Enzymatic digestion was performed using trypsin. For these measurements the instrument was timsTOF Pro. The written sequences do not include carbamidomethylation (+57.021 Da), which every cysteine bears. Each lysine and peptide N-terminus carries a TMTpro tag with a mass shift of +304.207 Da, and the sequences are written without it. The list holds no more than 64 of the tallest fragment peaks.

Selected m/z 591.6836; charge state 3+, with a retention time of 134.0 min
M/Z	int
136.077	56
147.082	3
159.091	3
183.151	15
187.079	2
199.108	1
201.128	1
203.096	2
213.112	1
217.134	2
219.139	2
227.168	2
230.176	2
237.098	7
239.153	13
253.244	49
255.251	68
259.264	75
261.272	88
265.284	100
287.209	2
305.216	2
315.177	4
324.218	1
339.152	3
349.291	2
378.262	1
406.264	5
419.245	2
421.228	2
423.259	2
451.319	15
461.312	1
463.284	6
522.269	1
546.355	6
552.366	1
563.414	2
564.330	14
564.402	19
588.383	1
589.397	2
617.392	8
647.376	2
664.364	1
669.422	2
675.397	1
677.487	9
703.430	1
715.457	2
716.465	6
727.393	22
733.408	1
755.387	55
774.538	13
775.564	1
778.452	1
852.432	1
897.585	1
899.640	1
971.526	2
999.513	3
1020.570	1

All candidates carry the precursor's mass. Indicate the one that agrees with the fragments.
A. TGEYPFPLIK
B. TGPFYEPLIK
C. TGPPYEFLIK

Answer: A, TGEYPFPLIK.

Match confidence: secure, 99%
Fragment ions: 451.319 [y1+]; 564.402 [y2+]; 677.487 [y3+]; 774.538 [y4+]; 461.312 [y5++]; 406.264 [b1+]; 463.284 [b2+]; 755.387 [b4+]; 852.432 [b5+]; 999.513 [b6+]; 647.376 [y8-NH3++]; 675.397 [y9-H2O++]; 378.262 [a1+]; 564.330 [a3+]; 727.393 [a4+]; 136.077 [immonium Y]; 305.216 [whole tag]